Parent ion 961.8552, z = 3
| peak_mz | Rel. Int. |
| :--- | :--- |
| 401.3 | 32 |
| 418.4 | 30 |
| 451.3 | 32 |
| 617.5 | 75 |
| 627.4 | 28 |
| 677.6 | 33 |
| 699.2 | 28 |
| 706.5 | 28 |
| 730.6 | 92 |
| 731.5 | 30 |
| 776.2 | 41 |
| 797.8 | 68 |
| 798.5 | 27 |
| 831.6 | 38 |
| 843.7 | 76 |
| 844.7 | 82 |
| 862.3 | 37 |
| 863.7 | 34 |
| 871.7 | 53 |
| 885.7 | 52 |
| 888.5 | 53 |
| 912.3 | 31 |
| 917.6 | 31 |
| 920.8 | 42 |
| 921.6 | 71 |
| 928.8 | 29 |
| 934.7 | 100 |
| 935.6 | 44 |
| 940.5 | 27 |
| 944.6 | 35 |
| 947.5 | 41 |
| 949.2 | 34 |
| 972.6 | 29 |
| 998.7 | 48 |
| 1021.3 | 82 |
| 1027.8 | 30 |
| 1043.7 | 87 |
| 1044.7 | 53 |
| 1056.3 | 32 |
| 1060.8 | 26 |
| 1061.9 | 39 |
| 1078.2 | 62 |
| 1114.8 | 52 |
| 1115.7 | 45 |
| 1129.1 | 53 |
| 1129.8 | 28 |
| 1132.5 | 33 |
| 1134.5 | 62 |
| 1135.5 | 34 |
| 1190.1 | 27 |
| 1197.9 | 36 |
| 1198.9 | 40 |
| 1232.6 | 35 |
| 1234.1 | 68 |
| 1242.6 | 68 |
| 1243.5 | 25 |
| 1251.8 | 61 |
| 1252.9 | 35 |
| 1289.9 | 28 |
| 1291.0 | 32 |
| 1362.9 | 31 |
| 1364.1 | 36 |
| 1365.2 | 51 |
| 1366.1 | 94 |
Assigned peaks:
ion	m/z
y3	401.3
y7	843.7
y8	972.6
y9	1043.7
y10	1114.8
y11	1251.8
y17^2	998.7
b1	418.4
b5	831.6
b9	1197.9
b10^2	677.6
b13^2	885.7
b16^2	1021.3
b21-H2O^2	1289.9
y5 or b3	617.5
y6 or b4	730.6
b18^2 or y20^2	1134.5
y9 iso1	1044.7
y10 iso1	1115.7
y11 iso1	1252.9
Sequence: (+304.21)-IAQITGPPDRC(+47.98)QHAAEIITDLLR, probability 0.85
Modified residues: a TMTpro tag on the N-terminus and trioxidation on C11
Elemental formula: C117[13C]7H208N34[15N]2O40S
Theoretical neutral mass: 2882.5245 Da
Mass error: +6.7 ppm
Bonds covered: 11 of 22
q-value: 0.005
Protein's organism: Homo sapiens
Stretches of unproven order: A2-T5, P7-D9, C11-Q12, I17-D20, L21-R23

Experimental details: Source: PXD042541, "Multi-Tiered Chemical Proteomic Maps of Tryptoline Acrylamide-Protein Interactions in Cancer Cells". Organism: Homo sapiens. Sample details: strain: Ramos; material: cells. Proteins were digested with trypsin. Which fragmentation method? CID. The fragment scans are low resolution (about ±0.5 m/z).